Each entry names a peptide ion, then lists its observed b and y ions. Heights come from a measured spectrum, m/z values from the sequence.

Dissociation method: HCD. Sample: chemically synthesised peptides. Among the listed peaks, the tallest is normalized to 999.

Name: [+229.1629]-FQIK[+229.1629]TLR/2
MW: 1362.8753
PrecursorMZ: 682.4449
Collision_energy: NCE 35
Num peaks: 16
175.12 999 y1
288.20 130 y2
377.24 470 b1
389.25 130 y3
430.30 60 y5^2+
488.32 160 b4^2+
494.33 120 y6^2+
505.30 460 b2
538.85 320 b5^2+
595.39 460 b6^2+
618.38 160 b3
746.51 220 y4
859.59 230 y5
975.64 220 b4
987.65 599 y6
1076.69 240 b5

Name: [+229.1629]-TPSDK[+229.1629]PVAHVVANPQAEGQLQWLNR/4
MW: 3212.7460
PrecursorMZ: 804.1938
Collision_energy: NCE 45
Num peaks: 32
175.12 130 y1
289.16 70 y2
331.22 240 b1
402.25 60 y3
464.61 170 b9^3+
494.30 450 b5^2+
497.63 50 b10^3+
515.30 10 b3
530.65 20 b11^3+
542.82 50 b6^2+
572.30 10 y9^2+
588.33 100 y4
592.36 460 b7^2+
627.88 999 b8^2+
630.33 240 b4
696.41 350 b9^2+
716.38 80 y5
745.94 90 b10^2+
795.47 40 b11^2+
829.47 80 y6
830.99 20 b12^2+
888.01 20 b13^2+
957.53 30 y7
987.59 30 b5
1014.55 160 y8
1100.61 20 b17^2+
1143.59 100 y9
1183.71 20 b7
1214.63 140 y10
1254.75 30 b8
1342.69 20 y11
1439.74 50 y12

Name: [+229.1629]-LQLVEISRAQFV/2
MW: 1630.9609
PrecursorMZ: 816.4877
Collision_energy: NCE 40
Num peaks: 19
118.09 40 y1
265.15 100 y2
343.25 999 b1
471.31 689 b2
584.40 539 b3
584.87 160 b8^2+
620.35 40 y5
683.47 360 b4
684.41 110 b10^2+
707.38 90 y6
757.95 40 b11^2+
812.51 659 b5
820.47 230 y7
925.59 170 b6
949.51 220 y8
1012.62 80 b7
1048.58 210 y9
1161.66 180 y10
1289.72 220 y11

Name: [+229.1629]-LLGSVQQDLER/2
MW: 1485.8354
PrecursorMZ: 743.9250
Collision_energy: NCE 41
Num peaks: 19
175.12 999 y1
304.16 110 y2
343.25 779 b1
417.25 949 y3
456.34 290 b2
513.36 270 b3
516.26 20 y9^2+
532.27 100 y4
600.39 709 b4
660.33 60 y5
699.46 320 b5
788.39 70 y6
827.52 200 b6
887.46 50 y7
955.58 30 b7
974.49 80 y8
1031.51 260 y9
1070.60 190 b8
1144.60 260 y10

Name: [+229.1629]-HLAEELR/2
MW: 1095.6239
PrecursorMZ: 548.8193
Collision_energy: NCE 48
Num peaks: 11
175.12 999 y1
288.20 769 y2
340.70 70 b4^2+
367.23 919 b1
417.25 130 y3
480.31 340 b2
551.35 260 b3
617.33 90 y5
680.39 260 b4
730.41 170 y6
809.44 50 b5

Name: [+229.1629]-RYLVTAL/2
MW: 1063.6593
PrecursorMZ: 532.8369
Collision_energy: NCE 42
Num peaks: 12
132.10 959 y1
203.14 729 y2
304.19 60 y3
381.25 669 b4^2+
386.27 390 b1
431.77 999 b5^2+
467.29 380 b6^2+
549.33 220 b2
662.42 549 b3
761.49 290 b4
862.53 210 b5
933.57 70 b6

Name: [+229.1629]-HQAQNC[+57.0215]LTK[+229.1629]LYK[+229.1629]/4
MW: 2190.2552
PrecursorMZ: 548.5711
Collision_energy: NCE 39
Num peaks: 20
184.12 60 b1^2+
248.15 599 b2^2+
283.67 280 b3^2+
347.70 230 b4^2+
367.23 699 b1
376.28 430 y1
404.72 240 b5^2+
484.73 110 b6^2+
495.29 420 b2
505.34 320 y4^2+
539.34 400 y2
555.87 999 y5^2+
566.32 420 b3
612.41 440 y6^2+
652.42 200 y3
692.43 270 y7^2+
694.38 130 b4
749.45 270 y8^2+
808.43 70 b5
813.48 40 y9^2+

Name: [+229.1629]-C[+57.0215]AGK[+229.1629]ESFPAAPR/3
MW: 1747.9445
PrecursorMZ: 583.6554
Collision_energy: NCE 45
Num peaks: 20
175.12 999 y1
256.15 100 y5^2+
272.17 420 y2
343.21 190 y3
390.20 390 b1
414.25 50 y4
438.26 190 b4^2+
461.24 150 b2
502.78 280 b5^2+
511.30 410 y5
518.26 110 b3
546.30 500 b6^2+
619.83 480 b7^2+
658.37 160 y6
668.36 110 b8^2+
680.38 80 y11^2+
703.88 70 b9^2+
745.40 280 y7
787.92 50 b11^2+
874.44 180 y8

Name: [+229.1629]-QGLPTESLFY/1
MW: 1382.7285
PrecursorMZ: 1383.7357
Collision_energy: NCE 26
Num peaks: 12
358.23 140 b1
415.25 120 b2
528.33 999 b3
625.39 30 b4
726.43 140 b5
855.48 500 b6
856.41 320 y7
942.51 400 b7
969.49 30 y8
1026.51 50 y9
1055.59 779 b8
1202.66 839 b9

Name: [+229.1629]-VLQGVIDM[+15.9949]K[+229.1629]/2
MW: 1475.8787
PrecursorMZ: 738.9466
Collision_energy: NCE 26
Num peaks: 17
329.24 759 b1
376.28 170 y1
442.32 549 b2
523.31 869 y2
570.38 500 b3
574.83 30 y8^2+
627.40 150 b4
638.34 180 y3
726.47 350 b5
751.42 190 y4
839.56 200 b6
850.49 50 y5
907.51 290 y6
954.58 999 b7
1035.57 160 y7
1101.62 50 b8
1148.65 310 y8

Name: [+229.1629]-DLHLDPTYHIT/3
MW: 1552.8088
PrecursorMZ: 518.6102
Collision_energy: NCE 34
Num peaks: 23
120.07 20 y1
233.15 80 y2
298.17 490 b3^2+
345.20 270 b1
354.72 70 b4^2+
366.19 70 y6^2+
370.21 100 y3
412.23 999 b5^2+
458.28 490 b2
460.76 70 b6^2+
511.28 350 b7^2+
533.27 30 y4
592.81 140 b8^2+
595.34 320 b3
634.32 10 y5
661.34 50 b9^2+
708.42 70 b4
731.37 100 y6
823.45 260 b5
846.40 20 y7
959.48 10 y8
1021.55 20 b7
1184.61 40 b8

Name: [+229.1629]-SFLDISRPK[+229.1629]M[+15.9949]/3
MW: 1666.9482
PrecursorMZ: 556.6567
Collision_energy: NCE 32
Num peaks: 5
488.79 714 y6^2+
524.80 214 b7^2+
620.36 143 y3
692.38 999 b4
805.47 71 b5

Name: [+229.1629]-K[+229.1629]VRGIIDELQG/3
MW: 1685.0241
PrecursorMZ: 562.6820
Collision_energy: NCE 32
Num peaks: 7
204.10 140 y2
317.18 10 y3
421.80 20 b3^2+
506.86 20 b5^2+
620.91 460 b7^2+
685.43 999 b8^2+
741.97 330 b9^2+